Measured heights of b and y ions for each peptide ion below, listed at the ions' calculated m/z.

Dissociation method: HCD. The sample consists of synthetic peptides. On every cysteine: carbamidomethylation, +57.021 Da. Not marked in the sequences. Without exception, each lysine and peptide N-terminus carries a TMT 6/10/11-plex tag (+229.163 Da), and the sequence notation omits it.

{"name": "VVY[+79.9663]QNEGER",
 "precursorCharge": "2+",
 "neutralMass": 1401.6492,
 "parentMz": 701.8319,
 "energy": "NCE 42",
 "ions": {"175.119": [100, "y1"], "304.162": [5, "y2"], "329.239": [32, "b1"], "361.183": [30, "y3"], "428.307": [30, "b2"], "490.226": [7, "y4"], "604.269": [5, "y5"], "671.337": [14, "b3"], "799.395": [8, "b4"], "913.438": [5, "b5"], "975.357": [6, "y7"], "1042.481": [4, "b6"], "1074.425": [11, "y8"]}}

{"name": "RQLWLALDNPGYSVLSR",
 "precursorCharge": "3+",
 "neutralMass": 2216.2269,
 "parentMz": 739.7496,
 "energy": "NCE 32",
 "ions": {"175.119": [7, "y1"], "257.669": [2, "b2 2+"], "262.151": [3, "y2"], "314.211": [3, "b3 2+"], "375.235": [5, "y3"], "407.250": [14, "b4 2+"], "439.740": [29, "y8 2+"], "463.792": [29, "b5 2+"], "474.303": [5, "y4"], "496.762": [2, "y9 2+"], "499.311": [47, "b6 2+"], "555.853": [22, "b7 2+"], "561.336": [15, "y5"], "613.366": [100, "b8 2+"], "627.414": [2, "b3"], "670.388": [49, "b9 2+"], "718.914": [5, "b10 2+"], "724.399": [12, "y6"], "747.425": [8, "b11 2+"], "781.420": [22, "y7"], "813.493": [5, "b4"], "828.957": [3, "b12 2+"], "872.473": [3, "b13 2+"], "878.473": [51, "y8"], "922.007": [2, "b14 2+"], "926.577": [3, "b5"], "992.516": [27, "y9"], "997.614": [8, "b6"], "1107.543": [14, "y10"], "1110.698": [2, "b7"], "1220.627": [5, "y11"], "1225.725": [7, "b8"], "1291.664": [5, "y12"], "1339.768": [7, "b9"]}}

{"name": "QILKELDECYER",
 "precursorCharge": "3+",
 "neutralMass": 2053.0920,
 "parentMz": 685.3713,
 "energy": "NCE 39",
 "ions": {"175.119": [100, "y1"], "304.162": [7, "y2"], "358.229": [78, "b1"], "467.225": [8, "y3"], "471.313": [53, "b2"], "535.852": [39, "b5 2+"], "584.397": [19, "b3"], "592.394": [15, "b6 2+"], "627.255": [27, "y4"], "649.908": [80, "b7 2+"], "714.429": [35, "b8 2+"], "735.858": [8, "y9 2+"], "756.298": [68, "y5"], "792.400": [12, "y10 2+"], "794.444": [19, "b9 2+"], "848.943": [15, "y11 2+"], "871.325": [9, "y6"], "875.976": [5, "b10 2+"], "940.497": [17, "b11 2+"], "984.409": [12, "y7"], "1113.452": [11, "y8"], "1470.710": [2, "y9"]}}

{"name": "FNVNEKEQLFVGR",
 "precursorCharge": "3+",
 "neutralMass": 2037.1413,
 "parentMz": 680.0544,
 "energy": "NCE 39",
 "ions": {"175.119": [79, "y1"], "232.140": [36, "y2"], "331.209": [21, "y3"], "377.239": [50, "b1"], "478.277": [21, "y4"], "491.282": [64, "b2"], "590.350": [21, "b3"], "591.361": [29, "y5"], "595.850": [29, "b6 2+"], "603.364": [36, "y8 2+"], "660.372": [57, "b7 2+"], "667.885": [14, "y9 2+"], "704.393": [21, "b4"], "719.420": [36, "y6"], "724.401": [100, "b8 2+"], "724.907": [86, "y10 2+"], "774.441": [14, "y11 2+"], "780.943": [57, "b9 2+"], "831.462": [36, "y12 2+"], "833.435": [21, "b5"], "848.462": [21, "y7"], "854.477": [29, "b10 2+"], "904.011": [7, "b11 2+"], "932.522": [36, "b12 2+"]}}